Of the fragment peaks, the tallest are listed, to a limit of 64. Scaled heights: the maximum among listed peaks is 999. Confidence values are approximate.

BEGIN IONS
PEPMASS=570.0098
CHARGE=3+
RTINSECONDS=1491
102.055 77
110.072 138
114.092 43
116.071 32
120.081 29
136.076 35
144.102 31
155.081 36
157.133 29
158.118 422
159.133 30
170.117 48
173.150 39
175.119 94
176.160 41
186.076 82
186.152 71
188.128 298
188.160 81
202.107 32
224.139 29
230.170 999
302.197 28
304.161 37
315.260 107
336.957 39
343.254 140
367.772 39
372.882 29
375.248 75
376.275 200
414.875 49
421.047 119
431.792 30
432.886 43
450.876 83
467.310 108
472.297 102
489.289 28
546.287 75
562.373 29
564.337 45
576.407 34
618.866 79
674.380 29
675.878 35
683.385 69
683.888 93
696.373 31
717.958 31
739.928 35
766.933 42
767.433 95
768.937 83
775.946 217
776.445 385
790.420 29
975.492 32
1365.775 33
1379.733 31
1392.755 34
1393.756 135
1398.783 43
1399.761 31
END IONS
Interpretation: (tmt)-LESSEAEK(tmt)K(tmt)
Assignment confidence: 98%
Modifications: a TMT 6/10/11-plex tag on the N-terminus, a TMT 6/10/11-plex tag on K8 and a TMT 6/10/11-plex tag on K9; Elemental formula: C66[13C]12H133N14[15N]3O24; Theoretical neutral mass: 1707.0023 Da; Mass error: +3.1 ppm; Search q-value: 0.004; Organism: Mus musculus; Neutral mass: 1707.008 Da; Order taken from the database: S3-E5
Assignments:
- 376.275: y1+
- 431.792: y3++
- 467.310: y4++
- 618.866: y7++
- 1365.775: y8+
- 683.385: y8++
- 343.254: b1+
- 472.297: b2+
- 975.492: b7+
- 674.380: y8-H2O++
- 315.260: a1+
- 564.337: prec-NH3+++
- 102.055: imm E
- 230.170: whole tag
- 683.888: y8++ isotope

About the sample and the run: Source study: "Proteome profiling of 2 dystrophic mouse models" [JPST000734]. The biological source of the sample is Mus musculus. Conditions of this sample: strain: C57BL/6 background; material: tibialis anterior muscle; health: mixed: healthy and Duchenne muscular dystrophy models; multiplexed genotypes: wild type, mdx, mdx52 (3 mice each); fraction: IEF fraction 69. Digestion: trypsin. Peptides were fragmented with HCD and the spectra were recorded on Q Exactive.